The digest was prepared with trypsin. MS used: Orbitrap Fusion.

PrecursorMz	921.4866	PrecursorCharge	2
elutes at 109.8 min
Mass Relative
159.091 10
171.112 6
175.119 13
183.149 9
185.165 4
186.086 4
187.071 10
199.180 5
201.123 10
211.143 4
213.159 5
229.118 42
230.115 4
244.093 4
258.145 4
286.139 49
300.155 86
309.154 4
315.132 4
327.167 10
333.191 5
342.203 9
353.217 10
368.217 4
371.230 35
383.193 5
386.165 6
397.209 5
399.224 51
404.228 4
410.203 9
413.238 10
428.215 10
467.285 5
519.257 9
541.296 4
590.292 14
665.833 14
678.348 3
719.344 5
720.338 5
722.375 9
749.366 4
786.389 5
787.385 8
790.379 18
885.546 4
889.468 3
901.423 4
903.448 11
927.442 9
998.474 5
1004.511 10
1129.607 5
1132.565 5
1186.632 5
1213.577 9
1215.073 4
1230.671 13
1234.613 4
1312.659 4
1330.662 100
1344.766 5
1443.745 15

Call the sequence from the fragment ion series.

For the precursor at m/z 921.4866 in charge state 2+, the neutral mass is 1840.959 Da.

From a start of water plus a proton (19.018), the y ions read from the C-terminal end:
y2 333.191: +314.173 = a gap that may be K + W (this step gives no order)
y3 404.228: +71.037 = A
y4 519.257: +115.029 = D
y5 590.292: +71.035 = A
y6 719.344: +129.052 = E
y7 790.379: +71.035 = A
y8 903.448: +113.069 = L/I
y9 1004.511: +101.063 = T
y10 1132.565: +128.054 = Q
y12 1330.662: +198.097 = a gap that may be P + T (this step gives no order)
y13 1443.745: +113.083 = L/I
Gap between the last y ion and the whole peptide (MH+): 398.22 = an unread stretch

b ions: N-terminus first, starting mass one proton (1.007):
b2 229.118: +228.111 = a gap that may be D + L/I, or E + V, or M + P (this step gives no order)
b3 300.155: +71.037 = A
b4 399.224: +99.069 = V

So far the sequence reads (228.111 Da)AVL(198.097 Da)QTLAEADA(314.173 Da), with masses in place of the unread parts. L stands for leucine or isoleucine, which have the same mass.

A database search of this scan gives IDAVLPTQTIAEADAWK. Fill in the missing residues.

Gap 228.111 -> ID (228.111)
Gap 198.097 -> PT (198.100)
Gap 314.173 -> WK (314.174)
Total: 1840.957 Da calculated, 1840.959 Da from the precursor.

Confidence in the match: near certain
Assignments: 333.191 [y2]; 404.228 [y3]; 519.257 [y4]; 590.292 [y5]; 719.344 [y6]; 790.379 [y7]; 903.448 [y8]; 1004.511 [y9]; 1132.565 [y10]; 1330.662 [y12]; 665.833 [y12 2+]; 1443.745 [y13]; 722.375 [y13 2+]; 229.118 [b2]; 300.155 [b3]; 399.224 [b4]; 1312.659 [y12-H2O]; 201.123 [a2]; 371.230 [a4]; 171.112 [internal-AV]; 183.149 [internal-LP-CO]; 185.165 [internal-VL-CO]; 187.071 [internal-DA]; 211.143 [internal-LP]; 213.159 [internal-VL]; 230.115 [internal-TQ]; 286.139 [internal-DAV]; 309.154 [internal-PTQ-H2O]; 327.167 [internal-PTQ]; 428.215 [internal-PTQT]; 541.296 [internal-PTQTI]; 159.091 [imm. W]